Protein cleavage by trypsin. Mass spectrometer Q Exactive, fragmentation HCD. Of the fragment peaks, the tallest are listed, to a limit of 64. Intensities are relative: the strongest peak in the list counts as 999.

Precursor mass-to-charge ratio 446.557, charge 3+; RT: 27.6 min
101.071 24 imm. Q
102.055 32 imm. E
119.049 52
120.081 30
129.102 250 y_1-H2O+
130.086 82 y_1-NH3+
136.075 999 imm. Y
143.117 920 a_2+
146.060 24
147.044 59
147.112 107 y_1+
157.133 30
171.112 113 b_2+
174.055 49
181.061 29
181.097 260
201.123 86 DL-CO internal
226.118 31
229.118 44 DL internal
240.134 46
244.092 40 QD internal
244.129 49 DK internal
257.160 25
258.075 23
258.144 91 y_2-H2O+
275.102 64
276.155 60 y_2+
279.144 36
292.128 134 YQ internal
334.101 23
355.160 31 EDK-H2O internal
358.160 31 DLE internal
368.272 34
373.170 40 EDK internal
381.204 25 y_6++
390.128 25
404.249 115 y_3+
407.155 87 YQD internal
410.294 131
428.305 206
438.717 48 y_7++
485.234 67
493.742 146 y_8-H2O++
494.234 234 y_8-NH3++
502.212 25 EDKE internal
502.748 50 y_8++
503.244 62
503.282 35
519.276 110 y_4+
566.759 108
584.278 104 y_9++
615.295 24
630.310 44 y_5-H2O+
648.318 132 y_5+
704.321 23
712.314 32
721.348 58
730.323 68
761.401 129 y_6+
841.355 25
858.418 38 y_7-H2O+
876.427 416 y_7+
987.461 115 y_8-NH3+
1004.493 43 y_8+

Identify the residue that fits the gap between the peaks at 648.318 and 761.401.
The gap amounts to 113.083; the matching residue is leucine or isoleucine (L/I) at residue mass 113.084.

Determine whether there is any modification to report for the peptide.
No reportable modification.

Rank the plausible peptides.
#1 GLYQDLEDKEK [99%]

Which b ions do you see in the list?
b2.

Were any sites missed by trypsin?
Yes; the enzyme missed 1, after K9.

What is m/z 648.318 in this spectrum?
The peak at m/z 648.318 is assigned to y_5+, which represents the last 5 residues (EDKEK), charge 1+.